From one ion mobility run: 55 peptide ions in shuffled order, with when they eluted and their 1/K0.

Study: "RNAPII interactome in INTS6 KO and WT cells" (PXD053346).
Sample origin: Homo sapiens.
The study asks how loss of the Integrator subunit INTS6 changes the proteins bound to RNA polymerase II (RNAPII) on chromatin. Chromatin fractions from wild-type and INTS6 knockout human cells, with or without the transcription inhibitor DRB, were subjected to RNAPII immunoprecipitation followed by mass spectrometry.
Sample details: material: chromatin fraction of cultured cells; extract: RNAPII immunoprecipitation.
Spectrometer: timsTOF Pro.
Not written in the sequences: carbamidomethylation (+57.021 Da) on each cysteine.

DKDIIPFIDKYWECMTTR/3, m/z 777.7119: 41.1 min, 1/K0 0.913
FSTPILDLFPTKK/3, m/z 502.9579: 36.4 min, 1/K0 0.795
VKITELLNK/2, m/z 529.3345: 21.4 min, 1/K0 0.850
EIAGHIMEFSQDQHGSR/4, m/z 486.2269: 18.3 min, 1/K0 0.811
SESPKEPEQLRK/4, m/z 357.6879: 7.2 min, 1/K0 0.681
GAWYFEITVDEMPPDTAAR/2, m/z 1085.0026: 40.5 min, 1/K0 1.184
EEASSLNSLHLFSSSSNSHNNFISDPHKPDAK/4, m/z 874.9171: 23.7 min, 1/K0 1.017
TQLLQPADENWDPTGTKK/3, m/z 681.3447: 23.1 min, 1/K0 0.888
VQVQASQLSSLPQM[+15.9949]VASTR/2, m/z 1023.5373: 27.2 min, 1/K0 1.160
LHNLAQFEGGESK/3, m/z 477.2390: 15.6 min, 1/K0 0.734
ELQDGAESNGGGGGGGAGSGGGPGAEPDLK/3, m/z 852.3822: 15.2 min, 1/K0 1.052
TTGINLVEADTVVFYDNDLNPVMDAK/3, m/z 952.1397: 42.6 min, 1/K0 1.005
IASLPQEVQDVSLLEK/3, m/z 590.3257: 34.0 min, 1/K0 0.823
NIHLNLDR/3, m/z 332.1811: 16.6 min, 1/K0 0.704
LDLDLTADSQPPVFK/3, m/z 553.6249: 33.6 min, 1/K0 0.870
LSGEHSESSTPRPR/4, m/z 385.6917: 5.5 min, 1/K0 0.723
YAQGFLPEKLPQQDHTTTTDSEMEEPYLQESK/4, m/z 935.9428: 26.6 min, 1/K0 0.900
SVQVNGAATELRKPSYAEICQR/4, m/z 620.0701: 18.8 min, 1/K0 0.879
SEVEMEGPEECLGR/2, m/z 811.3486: 20.1 min, 1/K0 0.984
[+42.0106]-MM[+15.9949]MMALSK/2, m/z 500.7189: 32.7 min, 1/K0 0.831
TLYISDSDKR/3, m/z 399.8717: 12.2 min, 1/K0 0.715
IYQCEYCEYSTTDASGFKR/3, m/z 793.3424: 19.2 min, 1/K0 0.993
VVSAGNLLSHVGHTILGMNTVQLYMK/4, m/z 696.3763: 40.8 min, 1/K0 0.934
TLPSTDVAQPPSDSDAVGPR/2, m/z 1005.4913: 20.1 min, 1/K0 1.079
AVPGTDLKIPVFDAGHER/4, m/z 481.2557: 27.7 min, 1/K0 0.787
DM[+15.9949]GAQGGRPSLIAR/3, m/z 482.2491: 13.4 min, 1/K0 0.791
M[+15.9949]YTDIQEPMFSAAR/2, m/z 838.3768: 26.2 min, 1/K0 1.026
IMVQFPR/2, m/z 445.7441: 25.0 min, 1/K0 0.774
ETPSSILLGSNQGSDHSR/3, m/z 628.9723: 19.7 min, 1/K0 0.869
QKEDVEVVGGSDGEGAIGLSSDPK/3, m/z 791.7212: 20.5 min, 1/K0 0.916
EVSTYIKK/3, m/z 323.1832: 9.4 min, 1/K0 0.671
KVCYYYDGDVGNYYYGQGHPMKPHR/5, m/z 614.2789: 18.4 min, 1/K0 0.859
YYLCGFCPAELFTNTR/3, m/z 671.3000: 41.8 min, 1/K0 0.909
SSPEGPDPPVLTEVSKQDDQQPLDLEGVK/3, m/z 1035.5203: 29.9 min, 1/K0 1.023
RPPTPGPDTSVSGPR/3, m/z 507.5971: 11.3 min, 1/K0 0.753
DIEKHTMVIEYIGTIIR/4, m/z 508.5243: 36.4 min, 1/K0 0.786
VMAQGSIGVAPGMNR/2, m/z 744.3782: 19.8 min, 1/K0 0.966
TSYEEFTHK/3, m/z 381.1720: 12.6 min, 1/K0 0.698
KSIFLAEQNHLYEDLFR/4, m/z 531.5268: 32.8 min, 1/K0 0.786
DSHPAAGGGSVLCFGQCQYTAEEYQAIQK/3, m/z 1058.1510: 29.1 min, 1/K0 1.033
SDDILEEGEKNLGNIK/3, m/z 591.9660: 27.2 min, 1/K0 0.851
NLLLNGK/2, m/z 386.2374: 17.5 min, 1/K0 0.737
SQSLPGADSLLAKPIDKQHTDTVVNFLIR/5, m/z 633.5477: 33.5 min, 1/K0 0.917
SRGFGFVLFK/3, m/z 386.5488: 31.1 min, 1/K0 0.696
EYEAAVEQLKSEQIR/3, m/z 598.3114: 21.2 min, 1/K0 0.871
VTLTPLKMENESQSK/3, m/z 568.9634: 19.5 min, 1/K0 0.792
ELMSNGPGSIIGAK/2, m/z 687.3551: 24.6 min, 1/K0 0.930
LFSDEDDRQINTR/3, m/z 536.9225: 14.8 min, 1/K0 0.794
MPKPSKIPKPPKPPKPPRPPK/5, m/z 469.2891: 13.0 min, 1/K0 0.786
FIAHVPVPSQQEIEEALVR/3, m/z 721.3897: 35.5 min, 1/K0 0.889
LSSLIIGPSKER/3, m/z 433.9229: 19.1 min, 1/K0 0.760
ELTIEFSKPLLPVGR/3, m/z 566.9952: 33.5 min, 1/K0 0.848
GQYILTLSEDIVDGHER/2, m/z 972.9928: 33.4 min, 1/K0 1.197
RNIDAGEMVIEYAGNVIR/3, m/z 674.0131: 35.7 min, 1/K0 0.937
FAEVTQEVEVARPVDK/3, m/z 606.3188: 20.5 min, 1/K0 0.847